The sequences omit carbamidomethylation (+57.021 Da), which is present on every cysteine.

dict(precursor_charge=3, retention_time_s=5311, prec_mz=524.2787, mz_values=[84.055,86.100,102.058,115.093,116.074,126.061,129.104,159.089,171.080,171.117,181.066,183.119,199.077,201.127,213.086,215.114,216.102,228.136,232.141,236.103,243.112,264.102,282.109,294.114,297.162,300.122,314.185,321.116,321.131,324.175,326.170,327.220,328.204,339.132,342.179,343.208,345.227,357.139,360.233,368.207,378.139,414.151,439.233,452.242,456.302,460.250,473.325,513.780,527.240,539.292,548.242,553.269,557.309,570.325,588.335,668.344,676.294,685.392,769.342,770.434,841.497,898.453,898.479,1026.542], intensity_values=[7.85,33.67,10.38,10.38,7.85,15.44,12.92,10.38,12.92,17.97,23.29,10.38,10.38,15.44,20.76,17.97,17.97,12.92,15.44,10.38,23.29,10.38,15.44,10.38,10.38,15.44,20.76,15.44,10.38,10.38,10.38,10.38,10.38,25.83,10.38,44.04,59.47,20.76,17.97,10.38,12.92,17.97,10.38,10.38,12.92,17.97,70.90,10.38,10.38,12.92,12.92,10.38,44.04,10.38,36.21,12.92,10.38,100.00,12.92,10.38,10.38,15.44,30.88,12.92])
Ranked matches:
#1 ESTGGLGAGGVPDIGRK, 0.99
Formula: C65H111N21O24 | Calculated mass: 1569.8111 Da | Error: +2.0 ppm | Share of listed intensity explained: 45% | Order not shown by the fragments: E1-S2, T3-G5, G7-A8, G10-V11, G15-K17
Peak assignments: 360.233 -> y3 +GRK, 473.325 -> y4 +I, 588.335 -> y5 +D, 685.392 -> y6 +P, 343.208 -> y6^2, 841.497 -> y8 +GV, 898.479 -> y9 +G, 1026.542 -> y11 +GA, 513.780 -> y11^2, 570.325 -> y12^2 +L, 452.242 -> y15^3 +TGG, 129.104 -> y1-18, 456.302 -> y4-17, 668.344 -> y6-17, 199.077 -> b2-18, 300.122 -> b3-18, 357.139 -> b4-18, 414.151 -> b5-18, 527.240 -> b6-18, 769.342 -> b10-18, 102.058 -> a1, 228.136 -> int. GGL, 326.170 -> int. PDI, 539.292 -> int. PDIGR

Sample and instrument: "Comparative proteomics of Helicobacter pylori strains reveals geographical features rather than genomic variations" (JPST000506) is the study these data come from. The sample: organism: Helicobacter pylori. Peptides were generated by digestion with trypsin.